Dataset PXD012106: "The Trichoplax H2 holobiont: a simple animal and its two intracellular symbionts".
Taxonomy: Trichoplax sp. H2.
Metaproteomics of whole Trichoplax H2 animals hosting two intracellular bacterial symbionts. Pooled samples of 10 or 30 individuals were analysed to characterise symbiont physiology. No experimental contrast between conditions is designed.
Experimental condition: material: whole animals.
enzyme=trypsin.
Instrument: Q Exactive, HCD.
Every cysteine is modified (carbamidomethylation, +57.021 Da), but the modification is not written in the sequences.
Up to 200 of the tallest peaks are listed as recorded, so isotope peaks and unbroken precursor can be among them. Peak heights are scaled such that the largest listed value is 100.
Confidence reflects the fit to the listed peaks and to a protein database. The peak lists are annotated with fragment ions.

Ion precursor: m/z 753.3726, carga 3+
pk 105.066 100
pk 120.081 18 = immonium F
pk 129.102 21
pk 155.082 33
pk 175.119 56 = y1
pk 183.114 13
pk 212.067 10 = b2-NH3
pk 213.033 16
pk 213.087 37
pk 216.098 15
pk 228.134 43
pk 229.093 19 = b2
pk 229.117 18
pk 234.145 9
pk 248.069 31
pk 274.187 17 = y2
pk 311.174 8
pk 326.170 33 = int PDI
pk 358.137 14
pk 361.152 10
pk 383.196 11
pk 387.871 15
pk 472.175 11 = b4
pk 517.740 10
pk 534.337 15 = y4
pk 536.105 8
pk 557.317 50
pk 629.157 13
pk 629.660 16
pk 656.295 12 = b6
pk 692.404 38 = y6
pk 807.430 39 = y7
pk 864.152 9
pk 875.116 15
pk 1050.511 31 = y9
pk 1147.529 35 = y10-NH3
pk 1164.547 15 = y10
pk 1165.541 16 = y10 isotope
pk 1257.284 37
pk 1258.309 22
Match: NNQDIAPDIINNEDGTFLVR
How sure: 99%
Could also be: nothing close
Modifications: none
Molecular formula: C96H152N28O35
Calculated mass: 2257.0975 Da
Precursor mass error: -0.7 ppm
Protein: Calponin-homology (CH) domain-containing protein (TRIADDRAFT_62084, B3SCS9)
Order not fixed by the main ion series: Q3-D4, I5-A6, P7-I10, N12-E13, G15-T16, F17-L18